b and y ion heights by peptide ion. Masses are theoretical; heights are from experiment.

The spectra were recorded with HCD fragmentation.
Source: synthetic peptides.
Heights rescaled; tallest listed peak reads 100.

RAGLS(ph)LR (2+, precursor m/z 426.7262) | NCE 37
175.119	100	y1
228.146	4	b2
285.167	13	b3
288.203	31	y2
398.251	30	b4

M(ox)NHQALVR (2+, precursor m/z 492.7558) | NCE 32
175.119	54	y1
262.086	13	b2
274.187	14	y2
362.217	100	y6(2+)
387.271	15	y3
399.145	17	b3
419.238	20	y7(2+)
458.309	67	y4
527.203	11	b4
586.367	96	y5
598.240	5	b5
711.324	8	b6
723.426	55	y6
810.393	5	b7
837.469	13	y7

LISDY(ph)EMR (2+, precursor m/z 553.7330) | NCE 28
175.119	3	y1
227.175	10	b2
306.159	3	y2
440.649	5	y6(2+)
497.191	4	y7(2+)
678.232	8	y4
793.259	7	y5
880.291	100	y6
993.375	6	y7

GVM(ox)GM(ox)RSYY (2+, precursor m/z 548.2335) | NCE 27
157.097	40	b2
182.081	54	y1
304.133	30	b3
332.649	2	b6(2+)
345.145	16	y2
361.154	3	b4
376.165	5	b7(2+)
432.177	2	y3
457.697	13	b8(2+)
470.189	74	y7(2+)
508.189	3	b5
519.723	6	y8(2+)
588.278	13	y4
664.291	5	b6
735.313	9	y5
751.323	18	b7
792.334	100	y6
914.386	31	b8
939.370	86	y7

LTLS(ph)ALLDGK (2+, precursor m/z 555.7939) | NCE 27
147.113	9	y1
204.134	62	y2
215.139	100	b2
319.161	47	y3
432.245	40	y4
448.728	51	y8(2+)
499.252	34	y9(2+)
545.329	27	y5
616.366	26	y6
783.365	71	y7
896.449	57	y8
997.497	51	y9

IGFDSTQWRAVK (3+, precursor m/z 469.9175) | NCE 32
147.113	37	y1
159.113	1	y3(2+)
171.113	21	b2
246.181	9	y2
317.218	6	y3
394.232	3	y6(2+)
444.756	7	y7(2+)
473.319	12	y4
488.272	38	y8(2+)
545.786	32	y9(2+)
619.320	28	y10(2+)
647.831	100	y11(2+)
659.399	27	y5
787.457	24	y6
888.505	18	y7
975.537	20	y8
1090.564	26	y9

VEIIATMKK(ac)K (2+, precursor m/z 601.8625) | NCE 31
147.113	15	y1
229.118	100	b2
317.218	22	y2
342.202	44	b3
374.723	7	y6(2+)
431.265	18	y7(2+)
445.313	10	y3
455.286	3	b4
487.807	32	y8(2+)
552.328	15	y9(2+)
576.354	17	y4
677.401	36	y5
748.439	86	y6
861.523	61	y7
974.607	34	y8
1103.649	8	y9

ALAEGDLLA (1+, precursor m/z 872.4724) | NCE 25
185.128	4	b2
203.139	2	y2
256.166	6	b3
385.208	8	b4
442.230	2	b5
488.271	3	y5
557.257	45	b6
617.314	10	y6
670.341	100	b7
688.351	10	y7
783.425	60	b8

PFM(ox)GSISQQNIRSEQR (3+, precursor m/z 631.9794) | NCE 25
175.119	3	y1
245.128	25	b2
303.178	14	y2
392.164	20	b3
449.185	1	b4
515.773	1	y8(2+)
536.217	3	b5
579.802	3	y9(2+)
623.318	21	y10(2+)
649.301	2	b6
679.860	14	y11(2+)
723.376	11	y12(2+)
751.887	85	y13(2+)
796.380	15	b14(2+)
825.405	100	y14(2+)
898.939	26	y15(2+)